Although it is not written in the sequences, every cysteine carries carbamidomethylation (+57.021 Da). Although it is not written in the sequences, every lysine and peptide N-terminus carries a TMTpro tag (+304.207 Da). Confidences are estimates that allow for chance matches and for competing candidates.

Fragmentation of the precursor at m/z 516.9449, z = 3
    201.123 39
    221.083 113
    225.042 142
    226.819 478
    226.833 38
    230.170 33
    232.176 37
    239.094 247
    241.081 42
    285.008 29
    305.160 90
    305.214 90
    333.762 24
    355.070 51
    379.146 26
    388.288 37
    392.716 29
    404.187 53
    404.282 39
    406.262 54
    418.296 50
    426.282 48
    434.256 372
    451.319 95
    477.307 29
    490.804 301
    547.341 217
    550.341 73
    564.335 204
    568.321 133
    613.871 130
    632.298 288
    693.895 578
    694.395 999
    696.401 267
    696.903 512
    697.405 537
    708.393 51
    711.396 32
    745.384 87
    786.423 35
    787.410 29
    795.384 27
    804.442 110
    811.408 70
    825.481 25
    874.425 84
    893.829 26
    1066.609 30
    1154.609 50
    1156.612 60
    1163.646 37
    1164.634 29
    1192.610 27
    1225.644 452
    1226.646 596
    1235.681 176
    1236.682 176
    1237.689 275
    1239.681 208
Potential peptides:
* EIQEIDLNDR, probability 90%
Mods: only the fixed ones
Precursor error: +0.8 ppm
Matched intensity: 15%
Bonds covered: 6 of 9
From protein: Uncharacterized protein (Bd1184, Q6MNQ6)
Species: Bdellovibrio bacteriovorus
Precursor neutral mass: 1547.813 Da
Residues whose order the peaks leave open: D6-L7, N8-R10
Annotation:
    201.123 39 <unknown>
    221.083 113 <unknown>
    225.042 142 <unknown>
    226.819 478 <unknown>
    226.833 38 <unknown>
    230.170 33 <unknown>
    232.176 37 <unknown>
    239.094 247 <unknown>
    241.081 42 <unknown>
    285.008 29 <unknown>
    305.160 90 <unknown>
    305.214 90 <whole tag>
    333.762 24 <unknown>
    355.070 51 <unknown>
    379.146 26 <unknown>
    388.288 37 <unknown>
    392.716 29 <unknown>
    404.187 53 <y3>
    404.282 39 <unknown>
    406.262 54 <a1>
    418.296 50 <unknown>
    426.282 48 <unknown>
    434.256 372 <b1>
    451.319 95 <unknown>
    477.307 29 <unknown>
    490.804 301 <unknown>
    547.341 217 <b2>
    550.341 73 <unknown>
    564.335 204 <unknown>
    568.321 133 <unknown>
    613.871 130 <unknown>
    632.298 288 <y5>
    693.895 578 <unknown>
    694.395 999 <unknown>
    696.401 267 <unknown>
    696.903 512 <unknown>
    697.405 537 <unknown>
    708.393 51 <unknown>
    711.396 32 <unknown>
    745.384 87 <y6>
    786.423 35 <b4-H2O>
    787.410 29 <b4-NH3>
    795.384 27 <unknown>
    804.442 110 <b4>
    811.408 70 <unknown>
    825.481 25 <unknown>
    874.425 84 <y7>
    893.829 26 <unknown>
    1066.609 30 <unknown>
    1154.609 50 <unknown>
    1156.612 60 <unknown>
    1163.646 37 <unknown>
    1164.634 29 <unknown>
    1192.610 27 <unknown>
    1225.644 452 <unknown>
    1226.646 596 <unknown>
    1235.681 176 <unknown>
    1236.682 176 <unknown>
    1237.689 275 <unknown>
    1239.681 208 <unknown>

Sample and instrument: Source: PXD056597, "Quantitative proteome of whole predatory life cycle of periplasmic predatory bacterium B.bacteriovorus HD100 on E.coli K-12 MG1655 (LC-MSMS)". Source species: Bdellovibrio bacteriovorus HD100. Conditions of this sample: strain: HD100 and K-12 MG1655; material: cell pellet; genotype: wild type; medium: Ca/HEPES buffer. Digest: trypsin. Note that the instrument was Orbitrap Fusion Lumos.